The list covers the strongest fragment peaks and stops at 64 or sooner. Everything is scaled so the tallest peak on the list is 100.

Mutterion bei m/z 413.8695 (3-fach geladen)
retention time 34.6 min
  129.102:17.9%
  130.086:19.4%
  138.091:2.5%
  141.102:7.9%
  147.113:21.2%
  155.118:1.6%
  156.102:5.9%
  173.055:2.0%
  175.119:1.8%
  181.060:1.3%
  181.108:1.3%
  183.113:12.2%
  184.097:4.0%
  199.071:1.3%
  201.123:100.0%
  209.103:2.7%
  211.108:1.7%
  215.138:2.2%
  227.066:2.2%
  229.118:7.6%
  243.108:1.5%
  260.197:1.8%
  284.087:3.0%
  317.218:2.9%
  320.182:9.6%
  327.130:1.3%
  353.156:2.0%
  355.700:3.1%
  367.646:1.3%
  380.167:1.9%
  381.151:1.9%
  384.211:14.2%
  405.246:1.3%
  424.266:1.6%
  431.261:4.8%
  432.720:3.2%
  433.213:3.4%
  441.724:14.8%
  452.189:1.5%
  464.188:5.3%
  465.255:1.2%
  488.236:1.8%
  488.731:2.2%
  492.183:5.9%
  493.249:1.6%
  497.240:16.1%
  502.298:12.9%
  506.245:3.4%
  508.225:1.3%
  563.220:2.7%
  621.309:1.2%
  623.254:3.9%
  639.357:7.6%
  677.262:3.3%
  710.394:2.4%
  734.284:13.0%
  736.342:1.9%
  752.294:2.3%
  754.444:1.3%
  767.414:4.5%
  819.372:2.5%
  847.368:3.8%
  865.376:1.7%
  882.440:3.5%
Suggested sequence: DLEN[Deamidated]GAHANGLK - 0.99
Modifications: deamidation on N4 | Molecular formula: C51H82N16O20 | Theoretical neutral mass: 1238.5891 Da | Share of listed intensity explained: 71% | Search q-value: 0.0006 | Protein match: Nucleobase-ascorbate transporter 12 (AXG93_1433s1060, A0A176W8P5) | Position in protein: 104-115 | Protein's organism: Marchantia polymorpha | Neutral mass: 1238.587 Da | Order not fixed by the main ion series: D1-L2
Peaks accounted for:
* 147.113 = y1
* 260.197 = y2
* 317.218 = y3
* 431.261 = y4
* 502.298 = y5
* 639.357 = y6
* 320.182 = y6++
* 710.394 = y7
* 355.700 = y7++
* 767.414 = y8
* 384.211 = y8++
* 882.440 = y9
* 441.724 = y9++
* 506.245 = y10++
* 229.118 = b2
* 129.102 = y1-H2O
* 130.086 = y1-NH3
* 433.213 = y9-NH3++
* 497.240 = y10-H2O++
* 211.108 = b2-H2O
* 201.123 = a2
* 173.055 = internal N[Deamidated]G
* 181.108 = internal AH-CO
* 209.103 = internal AH
* 243.108 = internal ANG
* 380.167 = internal HANG
* 381.151 = internal N[Deamidated]GAH

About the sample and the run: Origin (species): Marchantia polymorpha. The digest was prepared with trypsin. Setup: Orbitrap Exploris 480, HCD.